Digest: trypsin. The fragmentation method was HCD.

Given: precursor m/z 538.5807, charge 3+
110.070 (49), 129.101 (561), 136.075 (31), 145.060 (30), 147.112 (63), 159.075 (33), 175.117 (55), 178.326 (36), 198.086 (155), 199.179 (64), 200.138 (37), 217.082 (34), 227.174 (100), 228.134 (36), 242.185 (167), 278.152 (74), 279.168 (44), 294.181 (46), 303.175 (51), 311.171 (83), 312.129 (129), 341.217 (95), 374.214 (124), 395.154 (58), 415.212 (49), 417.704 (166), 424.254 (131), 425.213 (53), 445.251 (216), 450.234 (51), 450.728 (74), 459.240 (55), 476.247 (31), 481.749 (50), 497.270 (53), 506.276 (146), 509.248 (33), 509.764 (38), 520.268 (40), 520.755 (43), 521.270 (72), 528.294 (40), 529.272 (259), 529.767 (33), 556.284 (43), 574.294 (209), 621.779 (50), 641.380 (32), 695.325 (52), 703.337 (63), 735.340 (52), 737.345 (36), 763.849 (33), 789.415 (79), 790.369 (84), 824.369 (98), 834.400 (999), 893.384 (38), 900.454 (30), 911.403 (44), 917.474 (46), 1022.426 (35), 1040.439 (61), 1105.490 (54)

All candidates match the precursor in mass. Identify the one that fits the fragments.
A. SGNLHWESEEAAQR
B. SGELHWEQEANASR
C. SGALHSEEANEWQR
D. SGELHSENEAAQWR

A (SGNLHWESEEAAQR). Tally of matched b and y ions: 17 for A, 4 for B, 5 for C and 4 for D.

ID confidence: near certain
Assignments: 110.070: immonium H, 145.060: b2+, 175.117: y1+, 303.175: y2+, 374.214: y3+, 445.251: y4+, 509.248: b5+, 556.284: y5-H2O+, 574.294: y5+, 621.779: y10++, 695.325: b6+, 703.337: y6+, 735.340: y12++, 763.849: y13++, 790.369: y7+, 824.369: b7+, 893.384: b8-H2O+, 911.403: b8+, 1022.426: b9-H2O+, 1040.439: b9+, 1105.490: y9+